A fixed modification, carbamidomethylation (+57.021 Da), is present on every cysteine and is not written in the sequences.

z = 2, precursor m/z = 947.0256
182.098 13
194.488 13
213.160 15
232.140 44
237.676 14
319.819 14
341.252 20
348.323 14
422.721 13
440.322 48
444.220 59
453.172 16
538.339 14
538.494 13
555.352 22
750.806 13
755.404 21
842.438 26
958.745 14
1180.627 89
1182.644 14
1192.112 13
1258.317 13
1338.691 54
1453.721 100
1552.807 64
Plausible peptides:
* VLKVN(deam)GTPIQSPITPDGR 0.99
Modifications: deamidation on N5; Monoisotopic mass: 1892.0367 Da; Mass error: -0.0 ppm; Explained intensity: 75%; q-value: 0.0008; Protein: YNCE-like beta-propeller domain-containing protein (NCAV_0415, A0A2K5APS5); Residues: 568-585; Organism: Candidatus Nitrosocaldus; Order not shown by the fragments: V1-L2, G6-T7, P8-Q10, P12-T14, P15-D16, G17-R18
Matched peaks: 213.160 b2+, 232.140 y2+, 341.252 b3+, 440.322 b4+, 444.220 y4+, 555.352 b5+, 755.404 y7+, 842.438 y8+, 1180.627 y11+, 1338.691 y13+, 1453.721 y14+, 1552.807 y15+

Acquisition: The sample analysed here came from Candidatus Nitrosocaldus cavascurensis. Sample conditions: material: cell membrane fraction; medium: freshwater medium with 1 mM ammonium chloride and 1 mM pyruvate; setting: bioreactor batch culture at 68 °C, pH 7.0; extract: n-dodecyl-beta-D-maltoside solubilized membrane proteins, blue-native PAGE gel bands. Proteins were digested with trypsin. MS used: Q Exactive HF. Processing: isotope clusters collapsed and converted to charge 1; other peaks left as measured.